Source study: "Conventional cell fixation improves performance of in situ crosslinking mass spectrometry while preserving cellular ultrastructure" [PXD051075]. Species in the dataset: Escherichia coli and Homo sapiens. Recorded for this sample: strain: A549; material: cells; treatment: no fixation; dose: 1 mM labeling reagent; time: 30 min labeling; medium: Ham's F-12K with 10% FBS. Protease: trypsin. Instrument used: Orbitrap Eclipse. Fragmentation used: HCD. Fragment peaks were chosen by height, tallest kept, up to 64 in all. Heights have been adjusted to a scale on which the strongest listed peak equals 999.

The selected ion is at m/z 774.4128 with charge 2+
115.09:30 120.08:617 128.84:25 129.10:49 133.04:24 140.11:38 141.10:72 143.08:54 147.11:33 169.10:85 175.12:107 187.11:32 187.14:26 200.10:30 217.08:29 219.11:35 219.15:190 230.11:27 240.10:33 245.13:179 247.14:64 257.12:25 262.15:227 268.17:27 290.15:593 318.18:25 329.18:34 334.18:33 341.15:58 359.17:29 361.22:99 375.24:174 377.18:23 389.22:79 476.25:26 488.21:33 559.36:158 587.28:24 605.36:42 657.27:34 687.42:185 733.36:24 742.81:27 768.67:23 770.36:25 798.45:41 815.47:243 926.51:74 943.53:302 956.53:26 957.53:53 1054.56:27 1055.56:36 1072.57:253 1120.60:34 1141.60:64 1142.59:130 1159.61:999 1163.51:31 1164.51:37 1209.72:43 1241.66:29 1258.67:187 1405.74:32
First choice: AAFVSEQQQK[Propionyl]LSR [fairly high, 90%]
Modified residues: propionylation on K10; Molecular formula: C67H110N20O22; Theoretical neutral mass: 1546.8104 Da; Mass error: +0.4 ppm; Matched intensity: 82%; Bonds covered: 11 of 12; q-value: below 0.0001; Neutral mass: 1546.811 Da; Order not shown by the fragments: none
Peaks accounted for:
1159.61 → y9
120.08 → immonium F
290.15 → b3
943.53 → y7
1072.57 → y8
815.47 → y6
262.15 → y2
219.15 → internal FV-28
1258.67 → y10
687.42 → y5
375.24 → y3
559.36 → y4
1142.59 → y9-17
175.12 → y1
361.22 → a4
169.10 → internal VS-18
389.22 → b4
926.51 → y7-17
1141.60 → y9-18
247.14 → internal FV
143.08 → b2
798.45 → y6-17
1055.56 → y8-17
219.11 → internal AF
334.18 → internal FVS
187.11 → internal VS
1405.74 → y11
115.09 → a2
217.08 → internal SE
1241.66 → y10-17
1054.56 → y8-18
476.25 → b5
257.12 → internal QQ
318.18 → internal AFV
587.28 → b6-18